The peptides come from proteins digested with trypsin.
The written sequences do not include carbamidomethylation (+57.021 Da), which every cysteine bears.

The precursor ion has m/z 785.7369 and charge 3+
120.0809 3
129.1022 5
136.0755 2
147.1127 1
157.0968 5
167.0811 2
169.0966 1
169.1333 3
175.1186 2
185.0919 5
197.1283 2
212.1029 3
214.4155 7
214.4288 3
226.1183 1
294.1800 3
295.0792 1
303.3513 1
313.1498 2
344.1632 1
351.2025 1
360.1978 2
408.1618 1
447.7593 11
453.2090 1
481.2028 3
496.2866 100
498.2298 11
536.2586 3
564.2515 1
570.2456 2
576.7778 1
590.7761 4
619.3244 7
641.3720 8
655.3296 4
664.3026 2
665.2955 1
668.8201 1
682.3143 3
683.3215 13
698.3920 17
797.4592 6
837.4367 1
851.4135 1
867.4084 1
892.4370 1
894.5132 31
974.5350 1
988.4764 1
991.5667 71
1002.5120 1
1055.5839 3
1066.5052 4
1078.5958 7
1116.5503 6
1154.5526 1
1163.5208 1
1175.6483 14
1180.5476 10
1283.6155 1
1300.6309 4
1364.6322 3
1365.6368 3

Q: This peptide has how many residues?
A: Its length is 23 residues.

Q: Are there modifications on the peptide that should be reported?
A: Yes, this peptide has oxidation on M3 and oxidation on M4.

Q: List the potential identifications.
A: FKM(ox)M(ox)IPAGSANPSPPVGPALGQR
ID confidence: firm, 99%
Also possible: none

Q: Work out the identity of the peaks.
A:
mz,ion
175.1186,y1
360.1978,y3
641.3720,y6
698.3920,y7
797.4592,y8
894.5132,y9
447.7593,y9^2
991.5667,y10
496.2866,y10^2
1078.5958,y11
1175.6483,y12
212.1029,b3^2
570.2456,b4
683.3215,b5
851.4135,b7
1066.5052,b10
1180.5476,b11
590.7761,b11^2
1364.6322,b13
974.5350,y10-17
619.3244,b5-64
1116.5503,b11-64
1163.5208,b11-17
1300.6309,b13-64
655.3296,a5
129.1022,internal-VG-28
157.0968,internal-VG
167.0811,internal-PS-18
169.0966,internal-PA
169.1333,internal-PV-28
185.0919,internal-PS
197.1283,internal-PV
226.1183,internal-PAG
294.1800,internal-PPV
295.0792,internal-M(ox)M(ox)
313.1498,internal-PAGS
351.2025,internal-PPVG
408.1618,internal-M(ox)M(ox)I
498.2298,internal-PAGSAN
536.2586,internal-KM(ox)M(ox)I
120.0809,imm. F
1365.6368,b13 13C

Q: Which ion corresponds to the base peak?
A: It is y10^2 at m/z 496.2866: the last 10 residues (PPVGPALGQR), charge 2+.